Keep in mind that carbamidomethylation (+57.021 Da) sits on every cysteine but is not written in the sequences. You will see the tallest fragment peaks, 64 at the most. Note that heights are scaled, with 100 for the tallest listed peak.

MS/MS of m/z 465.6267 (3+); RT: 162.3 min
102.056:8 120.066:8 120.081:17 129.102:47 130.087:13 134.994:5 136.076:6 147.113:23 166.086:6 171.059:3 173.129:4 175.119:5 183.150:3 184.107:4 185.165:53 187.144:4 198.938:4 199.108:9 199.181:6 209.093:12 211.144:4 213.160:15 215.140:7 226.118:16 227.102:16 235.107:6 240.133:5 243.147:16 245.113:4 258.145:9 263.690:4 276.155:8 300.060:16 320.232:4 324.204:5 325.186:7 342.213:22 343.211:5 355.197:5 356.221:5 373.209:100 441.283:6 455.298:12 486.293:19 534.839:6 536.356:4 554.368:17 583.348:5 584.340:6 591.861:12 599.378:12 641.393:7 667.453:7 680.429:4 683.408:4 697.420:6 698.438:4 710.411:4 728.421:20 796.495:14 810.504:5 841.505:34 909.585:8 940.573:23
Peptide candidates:
1. LVNKVIELLPEK (confidence 99%)
Modifications: none | Molecular formula: C65H115N15O18 | Precursor mass error: +2.7 ppm | From protein: Rab3 GTPase-activating protein non-catalytic subunit (RAB3GAP2, Q9H2M9) | Protein positions: 1360-1371 | Neutral mass: 1393.858 Da
Peak identities: immonium E = 102.056, y_1-H2O = 129.102, y_1-NH3 = 130.087, y_1 = 147.113, internal LP-CO = 183.150, a_2 = 185.165, internal PE-CO = 199.108, internal PE-H2O = 209.093, internal LP = 211.144, b_2 = 213.160, internal PE = 227.102, internal NK = 243.147, y_2-H2O = 258.145, y_2 = 276.155, internal VNK = 342.213, y_3-H2O = 355.197, internal IEL = 356.221, y_3 = 373.209, internal VNKV = 441.283, b_4 = 455.298, y_4 = 486.293, y_9^2+ = 534.839, b_5-H2O = 536.356, b_5 = 554.368, y_10-NH3^2+ = 583.348, y_10^2+ = 591.861, y_5 = 599.378, y_11^2+ = 641.393, b_6 = 667.453, y_6-H2O = 710.411, y_6 = 728.421, b_7 = 796.495, y_7 = 841.505, b_8 = 909.585, y_8 = 940.573

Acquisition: Sample from Homo sapiens. Recorded for this sample: strain: HCC1937; material: cells; extract: HLA class I bound peptides (immunoprecipitation); method: Q Exactive. Fragmentation was carried out by HCD.